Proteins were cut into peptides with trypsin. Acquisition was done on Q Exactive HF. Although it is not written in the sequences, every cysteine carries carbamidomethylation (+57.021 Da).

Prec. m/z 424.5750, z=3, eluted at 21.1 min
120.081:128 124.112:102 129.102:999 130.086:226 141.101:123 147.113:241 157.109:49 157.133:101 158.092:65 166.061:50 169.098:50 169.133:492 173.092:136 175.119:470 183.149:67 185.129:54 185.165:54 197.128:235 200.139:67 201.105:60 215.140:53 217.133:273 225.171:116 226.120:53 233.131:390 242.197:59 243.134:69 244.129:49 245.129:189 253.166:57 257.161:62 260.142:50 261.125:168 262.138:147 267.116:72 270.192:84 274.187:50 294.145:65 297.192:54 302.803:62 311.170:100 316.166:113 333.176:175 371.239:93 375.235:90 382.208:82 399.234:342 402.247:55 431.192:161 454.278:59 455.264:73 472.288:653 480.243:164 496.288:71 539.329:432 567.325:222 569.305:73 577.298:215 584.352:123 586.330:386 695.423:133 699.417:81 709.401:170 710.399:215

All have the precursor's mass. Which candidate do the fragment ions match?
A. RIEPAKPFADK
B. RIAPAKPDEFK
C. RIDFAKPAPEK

A

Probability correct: 0.99
Annotated peaks:
120.08 imm(F)
129.10 y(1)-H2O+
130.09 y(1)-NH3+
147.11 y(1)+
242.20 a(2)+
244.13 y(2)-H2O+
253.17 b(2)-NH3+
262.14 y(2)+
270.19 b(2)+
297.19 int PAK
316.17 int PFA
333.18 y(3)+
371.24 a(3)+
382.21 b(3)-NH3+
399.23 b(3)+
431.19 int PFAD
480.24 y(4)+
496.29 b(4)+
539.33 a(5)+
567.33 b(5)+
577.30 y(5)+
695.42 b(6)+